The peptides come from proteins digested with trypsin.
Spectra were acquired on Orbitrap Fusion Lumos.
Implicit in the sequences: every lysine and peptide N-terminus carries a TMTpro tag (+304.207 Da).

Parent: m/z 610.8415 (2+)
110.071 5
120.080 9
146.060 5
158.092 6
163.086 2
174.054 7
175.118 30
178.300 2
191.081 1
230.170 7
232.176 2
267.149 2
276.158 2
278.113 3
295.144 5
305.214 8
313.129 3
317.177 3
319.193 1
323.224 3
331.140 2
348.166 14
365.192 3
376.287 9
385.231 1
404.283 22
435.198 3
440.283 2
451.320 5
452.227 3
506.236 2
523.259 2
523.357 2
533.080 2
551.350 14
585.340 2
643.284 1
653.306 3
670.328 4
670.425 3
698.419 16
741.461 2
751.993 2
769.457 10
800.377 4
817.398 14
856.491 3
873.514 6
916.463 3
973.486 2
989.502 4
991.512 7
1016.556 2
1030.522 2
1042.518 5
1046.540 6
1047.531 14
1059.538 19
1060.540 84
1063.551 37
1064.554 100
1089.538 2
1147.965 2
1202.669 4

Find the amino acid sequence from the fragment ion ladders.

The neutral mass is 1219.668 Da for the 2+ precursor at m/z 610.8415.

y ladder, read from the C-terminal end, beginning with water plus a proton (19.018):
y1 175.118: +156.100 = R
y2 365.192: +190.074 = W(+3.99)
y3 452.227: +87.035 = S
y4 523.259: +71.032 = A
y5 670.328: +147.069 = F
y6 817.398: +147.070 = F
Delta mass, final y ion to intact peptide (MH+): 403.28 = V with the terminal +304.21

b series (read from the N-terminus; start 1.007, a proton):
b1 404.283: +403.276 = V with the terminal +304.21
b2 551.350: +147.067 = F
b3 698.419: +147.069 = F
b4 769.457: +71.038 = A
b5 856.491: +87.034 = S
Going from the last b ion to the whole peptide (MH+ minus water): 346.17 = an unread stretch

Peptide: VFFASW[Trp->Kynurenin]R | calculated mass: 1219.667 Da.

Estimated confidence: 0.90
Marked peaks:
mz,ion
120.080,imm. F
158.092,y1-NH3
175.118,y1
305.214,tag ion
348.166,y2-NH3
365.192,y2
376.287,a1
404.283,b1
435.198,y3-NH3
452.227,y3
506.236,y4-NH3
523.259,y4
523.357,a2
551.350,b2
653.306,y5-NH3
670.328,y5
670.425,a3
698.419,b3
741.461,a4
769.457,b4
800.377,y6-NH3
817.398,y6
856.491,b5